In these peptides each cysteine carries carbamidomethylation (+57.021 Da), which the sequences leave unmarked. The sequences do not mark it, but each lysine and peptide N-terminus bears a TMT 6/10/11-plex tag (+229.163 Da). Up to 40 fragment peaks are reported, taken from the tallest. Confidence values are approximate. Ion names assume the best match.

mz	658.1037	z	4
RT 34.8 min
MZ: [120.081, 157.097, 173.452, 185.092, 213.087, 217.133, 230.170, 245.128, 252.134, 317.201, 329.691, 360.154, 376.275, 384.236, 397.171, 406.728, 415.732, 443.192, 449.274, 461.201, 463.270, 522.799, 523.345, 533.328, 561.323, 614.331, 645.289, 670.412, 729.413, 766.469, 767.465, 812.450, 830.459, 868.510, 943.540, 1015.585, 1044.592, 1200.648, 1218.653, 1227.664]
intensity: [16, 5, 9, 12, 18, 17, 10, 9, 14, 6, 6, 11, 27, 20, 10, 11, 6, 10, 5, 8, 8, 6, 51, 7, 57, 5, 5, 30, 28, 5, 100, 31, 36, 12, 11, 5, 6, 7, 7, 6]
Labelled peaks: 120.081 is imm F, 157.097 is int. SP-CO, 185.092 is int. SP, 213.087 is int. PD, 217.133 is int. PF-CO, 230.170 is tag ion, 245.128 is int. PF, 317.201 is b1, 360.154 is int. PDF, 376.275 is y1, 384.236 is y4^2+, 397.171 is int. PSPD, 461.201 is int. PDFT, 523.345 is y2, 533.328 is a3, 561.323 is b3, 614.331 is y8^2+, 645.289 is int. PSPDFT, 670.412 is y3, 729.413 is b5, 767.465 is y4, 812.450 is b6-H2O, 830.459 is b6, 868.510 is y5, 943.540 is b7, 1015.585 is y6, 1044.592 is b8, 1200.648 is b10-H2O, 1218.653 is b10, 1227.664 is y8
Likeliest peptide: SPFPATITSSPSPDFTPFFK (confidence 99%)
Chemical formula: C120[13C]8H187N23[15N]2O34 | Explained intensity: 88% | Bonds covered: 14 of 19 | Precursor neutral mass: 2628.386 Da | Order not shown by the fragments: P2-F3, P4-A5, P11-S12, P13-D14

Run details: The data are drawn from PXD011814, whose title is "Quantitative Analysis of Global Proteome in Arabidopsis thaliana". Taxonomy: Arabidopsis thaliana. The sample: material: seedling. Digested with trypsin. Instrument used: Q Exactive. Fragmentation used: HCD.